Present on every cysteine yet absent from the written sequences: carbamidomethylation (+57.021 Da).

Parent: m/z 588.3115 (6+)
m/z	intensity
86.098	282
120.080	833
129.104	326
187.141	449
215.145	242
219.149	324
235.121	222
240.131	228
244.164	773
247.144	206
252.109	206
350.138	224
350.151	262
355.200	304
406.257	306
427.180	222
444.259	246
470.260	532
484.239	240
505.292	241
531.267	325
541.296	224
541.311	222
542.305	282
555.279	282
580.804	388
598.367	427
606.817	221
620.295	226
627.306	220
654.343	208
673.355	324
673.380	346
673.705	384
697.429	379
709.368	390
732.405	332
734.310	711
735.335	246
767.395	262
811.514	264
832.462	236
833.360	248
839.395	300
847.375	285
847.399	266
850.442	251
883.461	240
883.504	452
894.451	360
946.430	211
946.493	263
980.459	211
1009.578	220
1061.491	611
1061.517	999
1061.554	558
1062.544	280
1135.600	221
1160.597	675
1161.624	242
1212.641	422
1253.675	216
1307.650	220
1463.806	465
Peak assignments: L/I immonium at 86.098 | F immonium at 120.080 | y1-H2O at 129.104 | a2 at 187.141 | internal VF-CO at 219.149 | internal PH at 235.121 | y2 at 244.164 | internal VF at 247.144 | y3-H2O at 355.200 | internal PAEE at 427.180 | y4 at 470.260 | internal EEKP at 484.239 | b10²⁺ at 531.267 | internal QWVK at 542.305 | internal PAEEK at 555.279 | b11²⁺ at 580.804 | y5 at 598.367 | b12²⁺ at 654.343 | y17³⁺ at 673.380 | y6 at 697.429 | y12²⁺ at 732.405 | y7 at 883.504 | b9 at 946.493 | b10 at 1061.517 | b11 at 1160.597 | y10 at 1253.675 | b12 at 1307.650 | y12 at 1463.806
Proposed peptide: TLLPHDPTADVFVTPAEEKPIEIQWVKPEPK
How sure: 90%
PTMs: none
Intensity explained: 50%
Cleavages seen: 12 of 30
From protein: Ribosome biogenesis protein BRX1 homolog (BRIX1, Q8TDN6)
Taxon: Homo sapiens

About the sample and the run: The sample was obtained from Homo sapiens. Enzyme used for proteolysis: trypsin. Data were collected on TripleTOF 5600.